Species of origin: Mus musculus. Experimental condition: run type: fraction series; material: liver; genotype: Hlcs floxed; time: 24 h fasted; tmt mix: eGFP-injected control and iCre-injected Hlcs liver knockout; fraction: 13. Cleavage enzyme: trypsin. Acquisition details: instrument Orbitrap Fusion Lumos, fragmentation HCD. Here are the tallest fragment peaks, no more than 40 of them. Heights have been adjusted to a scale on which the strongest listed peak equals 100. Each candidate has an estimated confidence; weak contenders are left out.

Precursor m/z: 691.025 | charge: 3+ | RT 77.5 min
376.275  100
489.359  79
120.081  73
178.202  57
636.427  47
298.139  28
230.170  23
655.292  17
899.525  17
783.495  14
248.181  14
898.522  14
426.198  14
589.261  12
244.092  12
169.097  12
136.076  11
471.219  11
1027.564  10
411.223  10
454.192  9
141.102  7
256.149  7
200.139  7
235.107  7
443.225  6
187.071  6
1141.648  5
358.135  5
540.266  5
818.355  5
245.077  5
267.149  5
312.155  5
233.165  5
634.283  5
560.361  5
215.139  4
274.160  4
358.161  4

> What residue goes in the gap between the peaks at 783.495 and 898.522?
A difference of 115.027 is observed; it matches aspartate (D), residue mass 115.027.

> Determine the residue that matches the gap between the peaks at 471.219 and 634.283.
Observed difference: 163.064. Matching residue: tyrosine (Y). Residue mass: 163.063.

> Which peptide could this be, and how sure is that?
1. GGENIYPAELEDFFLK(tmt) 99%

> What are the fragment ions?
immonium F: 120.081
immonium Y: 136.076
internal-PA-CO: 141.102
internal-PA: 169.097
internal-GE: 187.071
cleaved tag: 230.170
b(3): 244.092
internal-ED: 245.077
internal-PAE: 298.139
b(4): 358.135
internal-LED: 358.161
y(1): 376.275
internal-PAEL: 411.223
a(5): 443.225
b(5)-NH3: 454.192
b(5): 471.219
y(2): 489.359
internal-PAELE: 540.266
b(6): 634.283
y(3): 636.427
internal-PAELED: 655.292
y(4): 783.495
y(5): 898.522
y(6): 1027.564